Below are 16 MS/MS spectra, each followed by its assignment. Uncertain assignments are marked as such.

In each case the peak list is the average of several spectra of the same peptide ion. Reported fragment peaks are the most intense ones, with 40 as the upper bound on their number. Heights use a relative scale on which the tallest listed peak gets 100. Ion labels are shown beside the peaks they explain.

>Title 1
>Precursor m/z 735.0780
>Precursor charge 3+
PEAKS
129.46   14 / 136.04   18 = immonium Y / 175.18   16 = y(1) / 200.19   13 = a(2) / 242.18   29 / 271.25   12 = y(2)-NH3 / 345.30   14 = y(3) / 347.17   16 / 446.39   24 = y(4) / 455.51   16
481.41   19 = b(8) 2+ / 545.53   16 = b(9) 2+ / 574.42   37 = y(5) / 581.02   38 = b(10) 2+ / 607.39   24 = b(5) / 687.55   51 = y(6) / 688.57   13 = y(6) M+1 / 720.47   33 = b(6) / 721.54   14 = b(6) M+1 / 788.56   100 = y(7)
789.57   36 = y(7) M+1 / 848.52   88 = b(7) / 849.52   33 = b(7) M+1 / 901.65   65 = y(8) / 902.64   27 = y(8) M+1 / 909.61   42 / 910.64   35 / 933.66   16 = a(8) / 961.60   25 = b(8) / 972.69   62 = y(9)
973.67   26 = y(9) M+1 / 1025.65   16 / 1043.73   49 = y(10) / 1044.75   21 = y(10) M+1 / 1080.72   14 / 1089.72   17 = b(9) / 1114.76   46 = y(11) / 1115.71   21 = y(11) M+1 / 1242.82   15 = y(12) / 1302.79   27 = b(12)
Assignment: ARESYLQLQAAAITLQTGLR
Probability: 99%
Other candidates: n/a
Modified residues: none; Calculated monoisotopic mass: 2202.2121 Da; Backbone bonds with an ion: 14 of 19

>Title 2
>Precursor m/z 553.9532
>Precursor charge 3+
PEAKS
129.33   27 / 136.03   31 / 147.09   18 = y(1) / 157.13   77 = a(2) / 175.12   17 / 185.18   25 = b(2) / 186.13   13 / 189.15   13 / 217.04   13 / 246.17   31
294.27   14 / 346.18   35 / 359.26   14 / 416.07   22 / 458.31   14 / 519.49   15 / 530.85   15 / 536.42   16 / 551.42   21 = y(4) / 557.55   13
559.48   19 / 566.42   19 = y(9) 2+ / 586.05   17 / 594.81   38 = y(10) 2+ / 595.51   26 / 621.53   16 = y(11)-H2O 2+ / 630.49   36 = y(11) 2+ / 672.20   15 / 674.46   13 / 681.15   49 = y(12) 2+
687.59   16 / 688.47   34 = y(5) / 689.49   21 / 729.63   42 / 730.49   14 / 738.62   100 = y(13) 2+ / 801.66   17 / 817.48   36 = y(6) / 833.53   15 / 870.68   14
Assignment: ALDTAGSNLEHTFRK
Probability: 99%
Other candidates: n/a
Modified residues: none; Calculated monoisotopic mass: 1658.8376 Da; Backbone bonds with an ion: 9 of 14

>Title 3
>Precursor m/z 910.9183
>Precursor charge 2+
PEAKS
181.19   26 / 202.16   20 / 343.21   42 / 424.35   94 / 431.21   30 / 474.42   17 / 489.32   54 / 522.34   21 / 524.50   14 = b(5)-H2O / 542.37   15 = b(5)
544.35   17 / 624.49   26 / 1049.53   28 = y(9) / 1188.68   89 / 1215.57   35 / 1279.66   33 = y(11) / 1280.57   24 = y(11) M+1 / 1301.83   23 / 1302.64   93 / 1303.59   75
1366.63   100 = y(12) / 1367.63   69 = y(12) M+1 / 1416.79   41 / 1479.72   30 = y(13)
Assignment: DLLLSDDMTEAEPM[Oxidation]PK
Probability: 50%
Other candidates: DLLLSDDM[Oxidation]TEAEPMPK, probability 40%
The fragments leave the site open.

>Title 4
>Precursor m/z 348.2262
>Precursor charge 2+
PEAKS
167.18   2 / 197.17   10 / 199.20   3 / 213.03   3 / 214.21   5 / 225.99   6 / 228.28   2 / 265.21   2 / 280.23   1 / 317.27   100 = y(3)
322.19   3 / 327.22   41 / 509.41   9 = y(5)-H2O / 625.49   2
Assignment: APIPIGK
Probability: 30%
Other candidates: n/a

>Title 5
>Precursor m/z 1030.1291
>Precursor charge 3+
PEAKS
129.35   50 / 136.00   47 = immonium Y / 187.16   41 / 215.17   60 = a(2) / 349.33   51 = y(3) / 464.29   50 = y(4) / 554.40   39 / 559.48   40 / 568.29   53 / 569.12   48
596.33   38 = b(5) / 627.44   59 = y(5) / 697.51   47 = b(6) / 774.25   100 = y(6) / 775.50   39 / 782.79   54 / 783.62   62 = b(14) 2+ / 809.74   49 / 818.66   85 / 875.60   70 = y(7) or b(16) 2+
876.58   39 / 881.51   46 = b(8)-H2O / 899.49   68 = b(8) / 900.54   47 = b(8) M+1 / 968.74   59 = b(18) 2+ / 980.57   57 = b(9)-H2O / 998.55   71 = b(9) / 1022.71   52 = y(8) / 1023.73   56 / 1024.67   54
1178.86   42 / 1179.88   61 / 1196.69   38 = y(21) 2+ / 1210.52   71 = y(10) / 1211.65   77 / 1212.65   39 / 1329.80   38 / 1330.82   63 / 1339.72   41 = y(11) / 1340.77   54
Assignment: ELSEHTSDVHVQ[Deamidated]SDALEGMFTFYDTTK
Probability: 99%
Other candidates: n/a
Modified residues: deamidation on Q12; Calculated monoisotopic mass: 3087.3655 Da; Backbone bonds with an ion: 13 of 26

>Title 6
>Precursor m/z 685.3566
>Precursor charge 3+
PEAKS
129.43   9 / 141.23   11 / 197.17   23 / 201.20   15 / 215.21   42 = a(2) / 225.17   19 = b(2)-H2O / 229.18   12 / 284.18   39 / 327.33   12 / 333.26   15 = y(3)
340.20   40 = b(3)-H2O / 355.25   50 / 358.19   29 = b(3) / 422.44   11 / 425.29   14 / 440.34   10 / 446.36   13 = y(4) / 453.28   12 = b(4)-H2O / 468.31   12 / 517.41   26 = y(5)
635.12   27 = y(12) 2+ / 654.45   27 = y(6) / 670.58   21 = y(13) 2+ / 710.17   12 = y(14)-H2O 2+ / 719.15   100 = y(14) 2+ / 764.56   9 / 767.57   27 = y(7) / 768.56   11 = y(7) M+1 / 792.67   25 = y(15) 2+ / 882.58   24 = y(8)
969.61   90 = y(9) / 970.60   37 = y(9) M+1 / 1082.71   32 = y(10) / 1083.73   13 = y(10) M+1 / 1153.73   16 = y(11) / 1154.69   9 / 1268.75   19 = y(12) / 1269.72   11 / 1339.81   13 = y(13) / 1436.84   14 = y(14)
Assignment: EIDLFPADAISDLHAIASR
Probability: 99%
Other candidates: n/a
Modified residues: none; Calculated monoisotopic mass: 2053.0480 Da; Backbone bonds with an ion: 14 of 18

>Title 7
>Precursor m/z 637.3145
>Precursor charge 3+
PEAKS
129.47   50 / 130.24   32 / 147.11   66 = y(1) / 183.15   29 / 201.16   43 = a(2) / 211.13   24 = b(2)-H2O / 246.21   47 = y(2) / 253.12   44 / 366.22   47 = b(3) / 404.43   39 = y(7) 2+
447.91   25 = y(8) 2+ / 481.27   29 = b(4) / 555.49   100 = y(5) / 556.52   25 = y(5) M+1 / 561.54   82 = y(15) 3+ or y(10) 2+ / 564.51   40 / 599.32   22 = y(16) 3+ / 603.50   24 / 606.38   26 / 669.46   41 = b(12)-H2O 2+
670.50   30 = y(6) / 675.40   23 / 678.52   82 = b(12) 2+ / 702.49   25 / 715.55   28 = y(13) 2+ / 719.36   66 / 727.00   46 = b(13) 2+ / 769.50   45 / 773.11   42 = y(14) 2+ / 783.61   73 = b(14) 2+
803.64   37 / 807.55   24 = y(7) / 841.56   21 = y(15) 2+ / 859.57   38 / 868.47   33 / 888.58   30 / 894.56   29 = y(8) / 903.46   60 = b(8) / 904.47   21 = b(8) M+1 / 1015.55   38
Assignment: DLHDYSGDISHDPLVVK
Probability: 99%
Other candidates: n/a
Modified residues: none; Calculated monoisotopic mass: 1908.9218 Da; Backbone bonds with an ion: 13 of 16

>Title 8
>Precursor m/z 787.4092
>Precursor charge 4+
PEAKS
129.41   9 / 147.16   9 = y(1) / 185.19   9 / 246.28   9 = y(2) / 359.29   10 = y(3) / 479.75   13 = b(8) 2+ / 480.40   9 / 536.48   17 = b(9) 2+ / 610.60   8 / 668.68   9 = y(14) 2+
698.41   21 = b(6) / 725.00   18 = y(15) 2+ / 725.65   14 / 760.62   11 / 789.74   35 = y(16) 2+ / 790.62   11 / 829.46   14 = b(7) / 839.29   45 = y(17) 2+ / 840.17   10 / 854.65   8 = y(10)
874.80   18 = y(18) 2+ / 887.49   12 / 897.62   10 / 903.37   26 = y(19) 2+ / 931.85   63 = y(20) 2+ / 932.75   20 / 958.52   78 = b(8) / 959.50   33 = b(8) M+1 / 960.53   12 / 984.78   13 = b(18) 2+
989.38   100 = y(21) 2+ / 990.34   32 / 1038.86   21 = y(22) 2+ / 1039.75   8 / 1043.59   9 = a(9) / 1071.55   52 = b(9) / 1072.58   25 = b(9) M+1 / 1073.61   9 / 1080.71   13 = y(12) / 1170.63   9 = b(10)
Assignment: APREEDMELVDGGAVELRVPEGGGGPAVLVK
Probability: 99%
Other candidates: n/a
Modified residues: none; Calculated monoisotopic mass: 3145.6078 Da; Backbone bonds with an ion: 18 of 30

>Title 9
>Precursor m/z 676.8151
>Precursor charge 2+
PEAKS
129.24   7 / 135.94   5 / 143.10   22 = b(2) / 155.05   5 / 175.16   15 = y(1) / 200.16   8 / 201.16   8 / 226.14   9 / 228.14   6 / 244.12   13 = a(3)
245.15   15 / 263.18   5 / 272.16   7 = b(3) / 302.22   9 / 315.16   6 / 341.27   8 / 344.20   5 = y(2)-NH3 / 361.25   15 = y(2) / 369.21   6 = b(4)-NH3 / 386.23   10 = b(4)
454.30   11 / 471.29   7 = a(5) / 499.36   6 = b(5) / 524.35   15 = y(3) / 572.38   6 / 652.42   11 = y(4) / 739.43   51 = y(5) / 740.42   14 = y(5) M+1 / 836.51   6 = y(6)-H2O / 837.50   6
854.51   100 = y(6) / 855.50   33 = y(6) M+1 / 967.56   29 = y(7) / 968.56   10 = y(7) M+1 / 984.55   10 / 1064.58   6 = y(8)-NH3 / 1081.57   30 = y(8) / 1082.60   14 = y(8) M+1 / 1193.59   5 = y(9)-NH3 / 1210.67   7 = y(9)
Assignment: AAENIDSQYWR
Probability: 99%
Other candidates: n/a
Modified residues: none; Calculated monoisotopic mass: 1351.6157 Da; Backbone bonds with an ion: 9 of 10

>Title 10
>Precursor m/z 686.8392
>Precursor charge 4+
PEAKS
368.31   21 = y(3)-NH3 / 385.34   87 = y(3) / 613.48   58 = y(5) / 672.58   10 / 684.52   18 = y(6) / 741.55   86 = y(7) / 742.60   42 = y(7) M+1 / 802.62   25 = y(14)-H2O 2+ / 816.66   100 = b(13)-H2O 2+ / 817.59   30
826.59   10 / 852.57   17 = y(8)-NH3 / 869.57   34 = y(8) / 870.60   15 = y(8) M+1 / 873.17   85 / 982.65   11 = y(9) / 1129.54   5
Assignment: EYVEGYPREEHMELLQGAEVPLR
Probability: 90%
Other candidates: n/a
Modified residues: none; Calculated monoisotopic mass: 2743.3276 Da; Backbone bonds with an ion: 6 of 22

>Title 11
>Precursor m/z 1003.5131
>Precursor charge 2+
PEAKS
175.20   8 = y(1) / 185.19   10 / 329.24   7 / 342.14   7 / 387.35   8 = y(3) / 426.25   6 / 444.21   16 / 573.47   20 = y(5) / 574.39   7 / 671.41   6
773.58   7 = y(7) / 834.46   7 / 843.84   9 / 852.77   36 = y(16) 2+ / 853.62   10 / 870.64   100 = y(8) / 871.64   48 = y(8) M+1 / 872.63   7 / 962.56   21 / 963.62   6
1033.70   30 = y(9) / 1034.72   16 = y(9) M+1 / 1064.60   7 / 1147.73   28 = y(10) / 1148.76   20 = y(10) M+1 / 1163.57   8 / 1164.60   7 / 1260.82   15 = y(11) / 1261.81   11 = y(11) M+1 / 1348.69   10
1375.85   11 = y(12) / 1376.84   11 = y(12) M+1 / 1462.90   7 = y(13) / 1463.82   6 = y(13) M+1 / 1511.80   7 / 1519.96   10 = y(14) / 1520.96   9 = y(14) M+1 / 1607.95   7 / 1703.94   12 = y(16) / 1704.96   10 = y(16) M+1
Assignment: ASGSPSGSDLNYPSISVVLR
Probability: 99%
Other candidates: n/a
Modified residues: none; Calculated monoisotopic mass: 2005.0116 Da; Backbone bonds with an ion: 12 of 19

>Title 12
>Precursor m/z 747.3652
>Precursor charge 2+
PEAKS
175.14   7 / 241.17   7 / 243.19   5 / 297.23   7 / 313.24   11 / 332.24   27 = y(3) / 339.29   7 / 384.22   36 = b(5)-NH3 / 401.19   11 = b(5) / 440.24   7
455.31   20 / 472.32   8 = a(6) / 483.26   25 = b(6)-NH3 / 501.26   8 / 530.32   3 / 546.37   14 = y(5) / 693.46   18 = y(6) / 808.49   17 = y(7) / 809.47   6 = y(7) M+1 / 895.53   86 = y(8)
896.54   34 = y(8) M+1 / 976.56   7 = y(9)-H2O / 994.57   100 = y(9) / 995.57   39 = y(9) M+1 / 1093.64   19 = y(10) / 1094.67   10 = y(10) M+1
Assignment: AASGNVVSDFDVNAK
Probability: 99%
Other candidates: n/a
Modified residues: none; Calculated monoisotopic mass: 1492.7158 Da; Backbone bonds with an ion: 7 of 14

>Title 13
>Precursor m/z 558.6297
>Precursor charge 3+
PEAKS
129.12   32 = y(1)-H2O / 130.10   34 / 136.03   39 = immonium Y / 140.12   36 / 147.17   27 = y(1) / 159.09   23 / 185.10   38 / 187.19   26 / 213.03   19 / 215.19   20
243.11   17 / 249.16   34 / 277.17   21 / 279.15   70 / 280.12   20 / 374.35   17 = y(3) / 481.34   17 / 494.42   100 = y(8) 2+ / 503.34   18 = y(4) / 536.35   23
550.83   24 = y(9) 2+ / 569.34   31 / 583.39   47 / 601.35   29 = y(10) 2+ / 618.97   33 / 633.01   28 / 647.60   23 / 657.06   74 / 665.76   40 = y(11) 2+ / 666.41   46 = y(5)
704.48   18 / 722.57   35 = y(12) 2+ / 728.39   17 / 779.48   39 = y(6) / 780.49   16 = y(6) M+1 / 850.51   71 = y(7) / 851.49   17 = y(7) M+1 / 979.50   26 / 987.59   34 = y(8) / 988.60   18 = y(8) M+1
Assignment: ETLETLHALYENLK
Probability: 99%
Other candidates: n/a
Modified residues: none; Calculated monoisotopic mass: 1672.8672 Da; Backbone bonds with an ion: 11 of 13

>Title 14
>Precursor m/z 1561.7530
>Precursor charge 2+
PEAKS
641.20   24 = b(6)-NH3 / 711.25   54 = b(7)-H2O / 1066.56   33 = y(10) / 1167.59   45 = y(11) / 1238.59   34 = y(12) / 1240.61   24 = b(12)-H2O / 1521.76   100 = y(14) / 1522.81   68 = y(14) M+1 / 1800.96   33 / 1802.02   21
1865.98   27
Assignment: EQEEAAAASEELPVM[Oxidation]PWATSVASGYTLLR
Probability: 60%
Other candidates: n/a

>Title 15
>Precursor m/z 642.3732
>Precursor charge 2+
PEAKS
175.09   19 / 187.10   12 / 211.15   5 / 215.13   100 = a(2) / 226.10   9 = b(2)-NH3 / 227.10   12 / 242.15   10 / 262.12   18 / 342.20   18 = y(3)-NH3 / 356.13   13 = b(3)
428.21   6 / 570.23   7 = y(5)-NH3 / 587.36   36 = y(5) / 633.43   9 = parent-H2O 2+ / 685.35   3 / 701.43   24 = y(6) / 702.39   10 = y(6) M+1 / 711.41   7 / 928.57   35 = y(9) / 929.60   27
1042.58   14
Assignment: EILAGVNPMLVK
Probability: 90%
Other candidates: n/a
Modified residues: none; Calculated monoisotopic mass: 1282.7319 Da; Backbone bonds with an ion: 3 of 11

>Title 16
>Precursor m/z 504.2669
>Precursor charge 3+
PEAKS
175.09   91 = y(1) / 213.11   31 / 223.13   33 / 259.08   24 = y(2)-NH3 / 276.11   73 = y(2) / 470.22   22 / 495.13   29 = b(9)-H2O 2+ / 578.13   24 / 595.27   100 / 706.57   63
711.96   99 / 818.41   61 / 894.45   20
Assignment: AQEVEHLTVEVTR
Probability: 60%
Other candidates: n/a

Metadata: The origin of the sample is Zea mays. The fragments were produced by HCD. Fragment m/z values are accurate only to about 0.5.